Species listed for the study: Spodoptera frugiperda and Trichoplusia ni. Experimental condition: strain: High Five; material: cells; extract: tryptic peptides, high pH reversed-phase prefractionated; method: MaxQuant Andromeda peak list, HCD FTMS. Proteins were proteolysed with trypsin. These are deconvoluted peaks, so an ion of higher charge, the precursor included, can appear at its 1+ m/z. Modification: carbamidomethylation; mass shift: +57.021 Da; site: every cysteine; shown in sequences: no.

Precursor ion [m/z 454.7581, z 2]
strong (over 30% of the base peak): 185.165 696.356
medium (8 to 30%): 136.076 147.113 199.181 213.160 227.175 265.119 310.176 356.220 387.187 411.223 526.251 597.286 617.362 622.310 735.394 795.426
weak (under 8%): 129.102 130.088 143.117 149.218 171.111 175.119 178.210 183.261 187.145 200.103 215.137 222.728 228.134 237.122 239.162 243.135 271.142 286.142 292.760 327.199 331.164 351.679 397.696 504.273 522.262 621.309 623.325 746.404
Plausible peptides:
1. LVVADTYK | secure, 99%
Formula: C42H69N9O13 | Calculated mass: 907.5015 Da | Intensity explained: 68% | Backbone bonds with an ion: 7 of 7 | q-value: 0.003 | Protein: Fatty acid synthase (LOC113498344, A0A7E5W0P0) | Organism: Trichoplusia ni
Ions assigned: 696.356 (y(6)); 185.165 (a(2)); 597.286 (y(5)); 213.160 (b(2)); 795.426 (y(7)); 411.223 (y(3)); 310.176 (y(2)); 136.076 (Imm-Y); 387.187 (int VADT); 147.113 (y(1)); 265.119 (int TY); 526.251 (y(4)); 129.102 (y(1)-H2O); 286.142 (int VAD); 237.122 (int TY-CO); 130.088 (y(1)-NH3); 171.111 (int VA); 143.117 (int VA-CO)